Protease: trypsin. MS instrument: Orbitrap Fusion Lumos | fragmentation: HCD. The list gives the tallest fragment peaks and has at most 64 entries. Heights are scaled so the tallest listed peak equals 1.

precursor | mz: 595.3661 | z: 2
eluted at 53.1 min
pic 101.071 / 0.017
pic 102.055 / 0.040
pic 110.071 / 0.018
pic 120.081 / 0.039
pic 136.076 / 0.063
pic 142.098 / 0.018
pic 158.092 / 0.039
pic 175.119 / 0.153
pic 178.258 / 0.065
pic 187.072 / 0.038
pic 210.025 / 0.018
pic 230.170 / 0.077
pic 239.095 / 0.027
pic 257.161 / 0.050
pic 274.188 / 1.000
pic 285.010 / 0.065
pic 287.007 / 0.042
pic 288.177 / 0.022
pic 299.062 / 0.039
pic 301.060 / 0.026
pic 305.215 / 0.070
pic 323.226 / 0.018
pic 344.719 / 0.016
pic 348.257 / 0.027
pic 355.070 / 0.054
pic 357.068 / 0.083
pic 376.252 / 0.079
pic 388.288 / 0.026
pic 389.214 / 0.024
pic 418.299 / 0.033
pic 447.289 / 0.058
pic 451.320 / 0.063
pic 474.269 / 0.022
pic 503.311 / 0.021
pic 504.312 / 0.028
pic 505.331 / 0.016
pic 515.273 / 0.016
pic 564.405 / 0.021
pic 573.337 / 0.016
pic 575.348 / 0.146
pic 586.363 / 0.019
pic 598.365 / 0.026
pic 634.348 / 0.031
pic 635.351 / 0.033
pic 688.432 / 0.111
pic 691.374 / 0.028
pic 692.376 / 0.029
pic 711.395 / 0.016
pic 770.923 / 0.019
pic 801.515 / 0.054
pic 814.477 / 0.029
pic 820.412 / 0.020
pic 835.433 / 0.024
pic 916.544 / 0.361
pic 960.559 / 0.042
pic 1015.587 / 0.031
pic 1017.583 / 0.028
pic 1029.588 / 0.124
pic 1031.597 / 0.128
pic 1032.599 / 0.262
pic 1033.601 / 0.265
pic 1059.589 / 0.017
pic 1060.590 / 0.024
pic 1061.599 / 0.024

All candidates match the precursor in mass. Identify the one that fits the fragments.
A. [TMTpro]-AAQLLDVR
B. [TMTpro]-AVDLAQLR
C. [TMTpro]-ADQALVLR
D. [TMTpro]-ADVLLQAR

[TMTpro]-AAQLLDVR, candidate A.

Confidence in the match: 0.99
Peak identities:
175.119  y1
274.188  y2
389.214  y3
814.477  y7
376.252  b1
447.289  b2
575.348  b3
688.432  b4
801.515  b5
916.544  b6
158.092  y1-NH3
257.161  y2-NH3
348.257  a1
586.363  p-H2O++
101.071  Q immonium
305.215  tag ion